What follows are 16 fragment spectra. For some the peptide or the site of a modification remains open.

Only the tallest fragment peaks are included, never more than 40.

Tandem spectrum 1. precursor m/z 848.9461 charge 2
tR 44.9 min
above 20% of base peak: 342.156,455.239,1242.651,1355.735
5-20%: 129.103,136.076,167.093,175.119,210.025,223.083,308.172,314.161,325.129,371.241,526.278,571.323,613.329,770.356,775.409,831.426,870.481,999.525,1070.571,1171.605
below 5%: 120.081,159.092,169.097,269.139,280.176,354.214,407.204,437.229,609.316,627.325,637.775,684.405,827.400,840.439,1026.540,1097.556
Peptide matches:
1) FH[+57.0215]LATAEWIAEPVR	likely, 70%
2) something else	long shot, 30%
Explained peaks: {"120.081": "imm F", "159.092": "imm W", "175.119": "y1", "280.176": "int. H[+57.0215]L-CO", "308.172": "int. H[+57.0215]L", "314.161": "a2", "342.156": "b2", "354.214": "y3-NH3", "371.241": "y3", "437.229": "b3-H2O", "455.239": "b3", "526.278": "b4", "571.323": "y5", "609.316": "b5-H2O", "627.325": "b5", "684.405": "y6", "775.409": "y13++", "827.400": "b7", "840.439": "p-NH3++", "870.481": "y7", "999.525": "y8", "1070.571": "y9", "1171.605": "y10", "1242.651": "y11", "1355.735": "y12"}

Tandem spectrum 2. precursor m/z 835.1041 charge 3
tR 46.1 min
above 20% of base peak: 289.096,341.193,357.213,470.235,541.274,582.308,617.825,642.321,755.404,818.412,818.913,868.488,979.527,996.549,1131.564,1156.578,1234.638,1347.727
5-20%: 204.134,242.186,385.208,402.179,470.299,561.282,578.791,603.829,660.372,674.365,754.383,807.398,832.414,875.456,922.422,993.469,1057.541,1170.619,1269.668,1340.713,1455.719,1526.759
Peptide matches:
1) RPENRSFYLALYKQ[-17.0265]MSFLEK	toss-up, 40%
2) something else	toss-up, 60%
Explained peaks: {"578.791": "y9++", "582.308": "b9++", "617.825": "b10++", "674.365": "b11++", "754.383": "y6", "875.456": "b14++", "1156.578": "y9", "1234.638": "b10", "1269.668": "y10", "1340.713": "y11", "1347.727": "b11"}

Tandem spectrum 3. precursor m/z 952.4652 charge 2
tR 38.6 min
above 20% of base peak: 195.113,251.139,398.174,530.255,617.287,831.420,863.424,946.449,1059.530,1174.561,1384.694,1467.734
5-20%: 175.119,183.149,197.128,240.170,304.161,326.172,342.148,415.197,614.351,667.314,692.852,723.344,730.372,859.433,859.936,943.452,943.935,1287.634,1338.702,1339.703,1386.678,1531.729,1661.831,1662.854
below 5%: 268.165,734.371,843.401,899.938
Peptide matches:
1) [+57.0215]-MLAM[+15.9949]PIDLDTLSPEER	long shot, 35%
2) M[+57.0215]LAM[+15.9949]PIDLDTLSPEER	long shot, 20%
3) something else	toss-up, 45%
These differ only in where the modification sits.
Explained peaks (first sequence): {"175.119": "y1", "304.161": "y2", "326.172": "int. PID", "415.197": "y3-H2O", "530.255": "y4", "692.852": "y12++", "831.420": "y7", "943.452": "p-H2O++", "946.449": "y8", "1059.530": "y9", "1287.634": "b11", "1384.694": "y12", "1467.734": "y13-CH4SO", "1531.729": "y13"}

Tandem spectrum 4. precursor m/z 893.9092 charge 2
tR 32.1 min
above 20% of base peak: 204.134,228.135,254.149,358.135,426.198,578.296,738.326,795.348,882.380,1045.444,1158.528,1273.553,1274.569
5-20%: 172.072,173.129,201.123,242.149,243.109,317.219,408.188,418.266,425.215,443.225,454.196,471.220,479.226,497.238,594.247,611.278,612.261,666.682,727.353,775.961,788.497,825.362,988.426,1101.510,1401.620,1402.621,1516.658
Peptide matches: unknown

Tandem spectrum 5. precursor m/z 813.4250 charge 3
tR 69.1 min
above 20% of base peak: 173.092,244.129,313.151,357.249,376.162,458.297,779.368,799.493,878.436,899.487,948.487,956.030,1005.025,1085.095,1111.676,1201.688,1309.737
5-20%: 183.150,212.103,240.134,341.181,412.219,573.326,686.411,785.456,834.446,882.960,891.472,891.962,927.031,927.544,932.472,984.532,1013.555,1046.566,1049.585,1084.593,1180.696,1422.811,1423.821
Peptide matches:
1) TAASVLNNFIES[+79.9663]PSKLLDTPIK	near certain, 98%
Elemental formula: C106H177N26O37P
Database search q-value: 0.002
Order not shown by the fragments: T1-A2, S4-V5, F9-S12, P13-K15, P20-K22
Explained peaks: {"173.092": "b2", "244.129": "b3", "313.151": "b4-H2O", "357.249": "y3", "376.162": "int. NNF", "412.219": "b5-H2O", "458.297": "y4", "573.326": "y5", "686.411": "y6", "785.456": "y14-H3PO4++", "799.493": "y7", "834.446": "y14++", "882.960": "y15-NH3++", "891.472": "y15++", "899.487": "y16-H3PO4++", "948.487": "y16++", "956.030": "y17-H3PO4++", "1005.025": "y17++", "1013.555": "b10-H2O", "1084.593": "y20-H3PO4++", "1085.095": "y20-H3PO4++ iso1", "1111.676": "y10", "1180.696": "y11-H3PO4", "1309.737": "y12-H3PO4", "1422.811": "y13-H3PO4", "1423.821": "y13-H3PO4 iso1"}

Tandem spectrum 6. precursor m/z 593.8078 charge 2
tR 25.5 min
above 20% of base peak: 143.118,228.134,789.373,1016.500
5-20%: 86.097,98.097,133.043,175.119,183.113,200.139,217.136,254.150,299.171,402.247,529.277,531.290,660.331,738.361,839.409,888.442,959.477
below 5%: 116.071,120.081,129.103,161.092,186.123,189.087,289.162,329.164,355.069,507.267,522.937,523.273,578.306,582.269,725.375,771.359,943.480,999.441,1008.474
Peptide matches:
1) [+57.0215]-IGAVEEELNR	very likely, 85%
2) something else	long shot, 15%
Elemental formula: C49H83N15O19
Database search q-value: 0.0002
Order not shown by the fragments: none
Explained peaks: {"86.097": "imm L/I", "143.118": "a1", "175.119": "y1", "200.139": "a2", "228.134": "b2", "289.162": "y2", "299.171": "b3", "402.247": "y3", "531.290": "y4", "660.331": "y5", "771.359": "y6-H2O", "789.373": "y6", "888.442": "y7", "959.477": "y8", "1016.500": "y9"}

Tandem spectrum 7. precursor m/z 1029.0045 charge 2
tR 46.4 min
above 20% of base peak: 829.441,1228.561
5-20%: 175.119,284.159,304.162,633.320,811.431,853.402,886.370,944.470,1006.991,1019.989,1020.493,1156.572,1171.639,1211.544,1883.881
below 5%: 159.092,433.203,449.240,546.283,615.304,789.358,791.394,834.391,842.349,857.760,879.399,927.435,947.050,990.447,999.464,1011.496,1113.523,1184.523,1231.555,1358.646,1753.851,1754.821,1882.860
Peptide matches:
1) TSIFWNDVKDPVSIEER plus a sodium ion in place of a proton (+21.982 Da), site not determined	very likely, 90%
Explained peaks: {"159.092": "imm W", "175.119": "y1", "284.159": "b3-H2O", "304.162": "y2", "433.203": "y3", "449.240": "b4", "546.283": "y4", "615.304": "y5-H2O", "633.320": "y5", "811.431": "y7-H2O", "829.441": "y7", "886.370": "b7", "927.435": "y8-NH3", "944.470": "y8", "1019.989": "p-H2O++", "1020.493": "p-NH3++", "1171.639": "y10", "1211.544": "b10-NH3", "1228.561": "b10", "1753.851": "b15"}

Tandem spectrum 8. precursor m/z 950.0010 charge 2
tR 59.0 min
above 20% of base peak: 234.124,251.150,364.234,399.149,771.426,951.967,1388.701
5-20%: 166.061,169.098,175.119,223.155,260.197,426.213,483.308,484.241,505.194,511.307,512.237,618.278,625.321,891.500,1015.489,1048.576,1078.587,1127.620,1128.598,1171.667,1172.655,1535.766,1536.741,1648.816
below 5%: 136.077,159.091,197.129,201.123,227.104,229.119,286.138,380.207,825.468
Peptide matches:
1) LHLFPDEYIPE[+57.0215]DILK	long shot, 20%
2) LHLFPDEYIPED[+57.0215]ILK	long shot, 20%
3) something else	toss-up, 60%
These differ only in where the modification sits.
Explained peaks (first sequence): {"136.077": "imm Y", "201.123": "int. DI-CO", "223.155": "a2", "229.119": "int. DI", "251.150": "b2", "260.197": "y2", "364.234": "b3", "399.149": "int. PE[+57.0215]D", "483.308": "a4", "505.194": "int. PDEY", "511.307": "b4", "512.237": "int. IPE[+57.0215]D", "618.278": "int. PDEYI", "625.321": "int. PE[+57.0215]DIL", "771.426": "y6", "1015.489": "b8", "1388.701": "y11", "1535.766": "y12"}

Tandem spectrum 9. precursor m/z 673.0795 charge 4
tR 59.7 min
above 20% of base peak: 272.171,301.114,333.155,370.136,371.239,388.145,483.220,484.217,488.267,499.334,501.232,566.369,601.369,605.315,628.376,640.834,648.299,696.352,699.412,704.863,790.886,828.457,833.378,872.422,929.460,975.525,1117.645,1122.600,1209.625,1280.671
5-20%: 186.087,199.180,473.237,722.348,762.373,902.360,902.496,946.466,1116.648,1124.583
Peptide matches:
1) [+57.0215]-GGESIFGQLYGDQASFFEAEKVPR	likely, 75%
2) something else	long shot, 25%
Explained peaks: {"186.087": "int. GQ", "272.171": "y2", "301.114": "b3", "333.155": "int. FGQ", "370.136": "b4-H2O", "371.239": "y3", "388.145": "b4", "473.237": "a5", "483.220": "b5-H2O", "488.267": "y8++", "499.334": "y4", "501.232": "b5", "605.315": "y10++", "628.376": "y5", "640.834": "y11++", "648.299": "b6", "696.352": "y12-NH3++", "699.412": "y6", "704.863": "y12++", "762.373": "y13++", "790.886": "y14++", "828.457": "y7", "833.378": "b8", "872.422": "y15++", "946.466": "b9", "975.525": "y8", "1122.600": "y9", "1209.625": "y10", "1280.671": "y11"}

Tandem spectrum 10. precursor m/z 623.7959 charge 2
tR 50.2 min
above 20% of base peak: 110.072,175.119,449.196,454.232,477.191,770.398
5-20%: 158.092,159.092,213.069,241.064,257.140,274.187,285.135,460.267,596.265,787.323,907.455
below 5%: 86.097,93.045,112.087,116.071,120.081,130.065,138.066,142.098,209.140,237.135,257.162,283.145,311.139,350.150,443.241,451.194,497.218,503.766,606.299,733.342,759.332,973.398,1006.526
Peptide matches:
1) C[+39.9949]PVHFYWVR	likely, 75%
2) something else	long shot, 25%
Explained peaks: {"110.072": "imm H", "112.087": "imm R-NH3", "120.081": "imm F", "158.092": "y1-NH3", "159.092": "imm W", "175.119": "y1", "209.140": "int. VH-CO", "213.069": "a2", "237.135": "int. VH", "241.064": "b2", "257.140": "int. HF-CO", "257.162": "y2-NH3", "274.187": "y2", "283.145": "int. FY-CO", "285.135": "int. HF", "311.139": "int. FY", "350.150": "int. YW", "443.241": "y3-NH3", "449.196": "a4", "454.232": "y6++", "460.267": "y3", "477.191": "b4", "497.218": "int. FYW", "503.766": "y7++", "606.299": "y4-NH3", "759.332": "a6", "770.398": "y5", "787.323": "b6", "907.455": "y6", "973.398": "b7", "1006.526": "y7"}

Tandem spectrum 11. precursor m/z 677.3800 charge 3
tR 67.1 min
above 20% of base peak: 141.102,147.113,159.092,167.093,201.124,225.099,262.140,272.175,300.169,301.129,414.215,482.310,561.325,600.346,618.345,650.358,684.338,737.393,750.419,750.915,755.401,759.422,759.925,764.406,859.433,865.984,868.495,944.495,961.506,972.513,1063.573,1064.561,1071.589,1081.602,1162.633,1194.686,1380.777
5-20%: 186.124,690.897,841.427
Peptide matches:
1) IWNVHSVLNVLH[+57.0215]SLVDK	likely, 70%
2) something else	long shot, 30%
Explained peaks: {"147.113": "y1", "159.092": "imm W", "201.124": "int. SL", "225.099": "int. HS", "262.140": "y2", "272.175": "a2", "300.169": "b2", "301.129": "int. WN", "414.215": "b3", "561.325": "y5", "690.897": "y12++", "737.393": "y6-H2O", "750.419": "y13-H2O++", "750.915": "y13-NH3++", "755.401": "y6", "759.422": "y13++", "759.925": "y13++ iso1", "865.984": "y15++", "868.495": "y7", "1063.573": "b9", "1064.561": "y9-NH3", "1081.602": "y9", "1162.633": "b10", "1194.686": "y10", "1380.777": "y12"}

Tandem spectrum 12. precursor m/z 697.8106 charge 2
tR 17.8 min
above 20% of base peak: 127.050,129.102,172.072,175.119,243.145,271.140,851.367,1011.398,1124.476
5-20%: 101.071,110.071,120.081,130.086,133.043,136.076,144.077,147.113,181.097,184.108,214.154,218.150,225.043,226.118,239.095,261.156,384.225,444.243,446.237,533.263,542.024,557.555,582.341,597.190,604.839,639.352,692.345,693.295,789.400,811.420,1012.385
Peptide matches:
1) [+57.0215]-NVLC[+57.0215]SAC[+57.0215]SGQGGK	very likely, 90%
Elemental formula: C53H91N19O21S2
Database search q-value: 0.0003
Order not shown by the fragments: S5-A6, G9-Q10
Explained peaks: {"101.071": "imm Q", "129.102": "y1-H2O", "130.086": "y1-NH3", "133.043": "imm C(cam)", "144.077": "a1", "147.113": "y1", "172.072": "b1", "243.145": "a2", "261.156": "y3", "271.140": "b2", "384.225": "b3", "446.237": "y5", "533.263": "y6", "693.295": "y7", "851.367": "y9", "1011.398": "y10", "1124.476": "y11"}

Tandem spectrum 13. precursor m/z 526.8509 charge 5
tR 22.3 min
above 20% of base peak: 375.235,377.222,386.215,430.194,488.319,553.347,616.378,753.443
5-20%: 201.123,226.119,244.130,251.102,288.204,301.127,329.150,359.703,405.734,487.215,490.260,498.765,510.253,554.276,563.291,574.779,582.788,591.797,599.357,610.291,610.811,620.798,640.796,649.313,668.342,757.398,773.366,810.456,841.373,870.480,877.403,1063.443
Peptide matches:
1) [+57.0215]-ADKDYHFKVDNDENEHQLSLR	long shot, 30%
2) ADKDYHFKVDNDE[+57.0215]NEHQLSLR	long shot, 20%
3) ADKDYHFKVDND[+57.0215]ENEHQLSLR	long shot, 5%
4) something else	toss-up, 45%
These differ only in where the modification sits.
Explained peaks (first sequence): {"201.123": "int. LS", "244.130": "int. DK", "288.204": "y2", "301.127": "int. YH", "375.235": "y3", "377.222": "y6++", "487.215": "b4", "488.319": "y4", "498.765": "y8++", "554.276": "y9-H2O++", "563.291": "y9++", "599.357": "y5-NH3", "616.378": "y5", "620.798": "y10++", "753.443": "y6", "1063.443": "b17-NH3++"}

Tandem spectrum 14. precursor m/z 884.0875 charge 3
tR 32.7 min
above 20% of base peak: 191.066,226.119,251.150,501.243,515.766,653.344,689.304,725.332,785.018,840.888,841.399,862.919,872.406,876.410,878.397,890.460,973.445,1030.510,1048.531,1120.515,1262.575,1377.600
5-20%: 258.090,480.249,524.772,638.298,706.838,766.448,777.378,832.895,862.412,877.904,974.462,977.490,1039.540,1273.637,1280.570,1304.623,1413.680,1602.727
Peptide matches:
1) LHNFHQLSAPQPC[+57.0215]FTFSHPNRD	near certain, 99%
Elemental formula: C118H168N36O33S
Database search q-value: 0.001
Order not shown by the fragments: L1-H2, N3-Q6, P10-Q11, P19-D22
Explained peaks: {"226.119": "int. PQ", "251.150": "b2", "258.090": "int. PC[+57.0215]", "480.249": "b8-H2O++", "501.243": "y4", "515.766": "b9-H2O++", "524.772": "b9++", "638.298": "y5", "689.304": "y11++", "725.332": "y6", "777.378": "b6", "872.406": "y7", "878.397": "p-NH3+++", "890.460": "b7", "973.445": "y8", "977.490": "b8", "1030.510": "b9-H2O", "1048.531": "b9", "1120.515": "y9", "1273.637": "b11", "1280.570": "y10", "1377.600": "y11", "1602.727": "y13"}

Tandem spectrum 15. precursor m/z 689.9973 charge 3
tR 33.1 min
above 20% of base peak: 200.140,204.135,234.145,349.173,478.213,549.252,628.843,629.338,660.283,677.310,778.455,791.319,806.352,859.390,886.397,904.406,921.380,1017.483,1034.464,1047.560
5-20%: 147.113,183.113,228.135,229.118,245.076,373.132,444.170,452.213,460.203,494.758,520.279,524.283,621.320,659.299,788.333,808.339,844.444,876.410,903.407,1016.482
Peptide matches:
1) QDTK[+57.0215]YDLILDEQAEDSK	long shot, 25%
2) [+57.0215]-QDTKYDLILDEQAEDSK	long shot, 15%
3) QD[+57.0215]TKYDLILDEQAEDSK	long shot, 15%
4) QDTKYD[+57.0215]LILDEQAEDSK	long shot, 15%
5) something else	long shot, 30%
These differ only in where the modification sits.
Explained peaks (first sequence): {"147.113": "y1", "229.118": "int. DL", "234.145": "y2", "245.076": "int. DE", "349.173": "y3", "373.132": "int. DEQ", "444.170": "int. DEQA", "452.213": "b7-H2O++", "460.203": "y4-H2O", "478.213": "y4", "549.252": "y5", "659.299": "y6-H2O", "660.283": "y6-NH3", "677.310": "y6", "791.319": "b6-NH3", "806.352": "y7", "904.406": "b7-NH3", "921.380": "y8", "1017.483": "b8-NH3", "1034.464": "y9"}

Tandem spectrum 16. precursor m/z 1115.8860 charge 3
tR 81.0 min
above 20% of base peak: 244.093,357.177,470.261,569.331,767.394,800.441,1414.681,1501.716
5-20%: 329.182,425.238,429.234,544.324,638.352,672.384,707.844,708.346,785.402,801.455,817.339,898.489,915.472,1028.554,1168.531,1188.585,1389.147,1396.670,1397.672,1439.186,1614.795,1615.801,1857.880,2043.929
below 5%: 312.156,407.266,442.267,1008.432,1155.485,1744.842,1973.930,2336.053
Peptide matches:
1) [+57.0215]-ADIIVSELLGSFADNELSPEC[+57.0215]LDGAQHFLK	likely, 75%
2) something else	long shot, 25%
Explained peaks: {"244.093": "b2", "329.182": "a3", "357.177": "b3", "407.266": "y3", "429.234": "int. IVSE", "442.267": "a4", "470.261": "b4", "544.324": "y4", "569.331": "b5", "638.352": "b6-H2O", "672.384": "y5", "707.844": "y12++", "708.346": "y12++ iso1", "767.394": "b7-H2O", "785.402": "b7", "800.441": "y7", "898.489": "b8", "915.472": "y8", "1028.554": "y9", "1188.585": "y10", "1389.147": "y25++", "1396.670": "y12-H2O", "1397.672": "y12-H2O iso1", "1414.681": "y12", "1501.716": "y13", "1614.795": "y14", "1615.801": "y14 iso1", "1857.880": "y16", "2043.929": "y18"}

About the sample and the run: The biological material was derived from Homo sapiens. Conditions of this sample: strain: HEK293T; material: cells; treatment: paclitaxel (mitotic arrest); time: mitosis; medium: DMEM with 10% fetal bovine serum; extract: anti-FLAG immunoprecipitation, in-gel digest. The protease used was trypsin. Fragmentation: HCD; instrument: Q Exactive HF.